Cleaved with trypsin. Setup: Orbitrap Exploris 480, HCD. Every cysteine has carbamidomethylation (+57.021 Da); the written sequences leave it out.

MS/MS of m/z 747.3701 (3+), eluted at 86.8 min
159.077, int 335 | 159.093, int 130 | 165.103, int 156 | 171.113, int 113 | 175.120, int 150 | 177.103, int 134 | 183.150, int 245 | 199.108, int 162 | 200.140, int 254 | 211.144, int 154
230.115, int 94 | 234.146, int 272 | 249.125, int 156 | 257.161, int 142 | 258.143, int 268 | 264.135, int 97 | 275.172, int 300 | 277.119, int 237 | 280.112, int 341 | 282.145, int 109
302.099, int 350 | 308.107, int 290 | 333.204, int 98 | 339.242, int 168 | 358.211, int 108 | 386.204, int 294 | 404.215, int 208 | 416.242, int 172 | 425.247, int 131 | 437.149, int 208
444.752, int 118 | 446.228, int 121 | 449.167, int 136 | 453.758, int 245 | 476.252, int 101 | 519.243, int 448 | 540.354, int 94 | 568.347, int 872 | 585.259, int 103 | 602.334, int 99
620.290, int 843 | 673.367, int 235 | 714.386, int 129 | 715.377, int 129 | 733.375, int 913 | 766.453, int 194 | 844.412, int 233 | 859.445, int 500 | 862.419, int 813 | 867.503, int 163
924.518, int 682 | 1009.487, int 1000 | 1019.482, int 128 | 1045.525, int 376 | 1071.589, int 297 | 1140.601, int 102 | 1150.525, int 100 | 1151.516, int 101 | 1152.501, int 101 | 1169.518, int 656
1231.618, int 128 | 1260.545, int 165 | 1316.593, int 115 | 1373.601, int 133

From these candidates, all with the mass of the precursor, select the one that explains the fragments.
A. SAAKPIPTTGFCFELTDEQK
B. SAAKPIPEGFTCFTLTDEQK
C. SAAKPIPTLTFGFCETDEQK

Answer: A (SAAKPIPTTGFCFELTDEQK).

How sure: 99%
Ion assignments: y2 275.17, y3 404.22, y4 519.24, y5 620.29, y6 733.38, y7 862.42, y8 1009.49, y9 1169.52, y9 2+ 585.26, y10 1316.59, y11 1373.60, b2 159.08, b3 230.12, b4 358.21, b6 568.35, b7 2+ 333.20, b8 766.45, b9 867.50, b10 924.52, b11 1071.59, b12 1231.62, y2-H2O 257.16, y2-NH3 258.14, y3-H2O 386.20, y7-H2O 844.41, y9-H2O 1151.52, y9-NH3 1152.50, b9-H2O 2+ 425.25, b10-H2O 2+ 453.76, a6 540.35, PT-CO internal 171.11, PI-CO internal 183.15, PT internal 199.11, AK internal 200.14, PI internal 211.14, FE-CO internal 249.13, FE internal 277.12, FC-CO internal 280.11, FC internal 308.11, KPI internal 339.24, CFE internal 437.15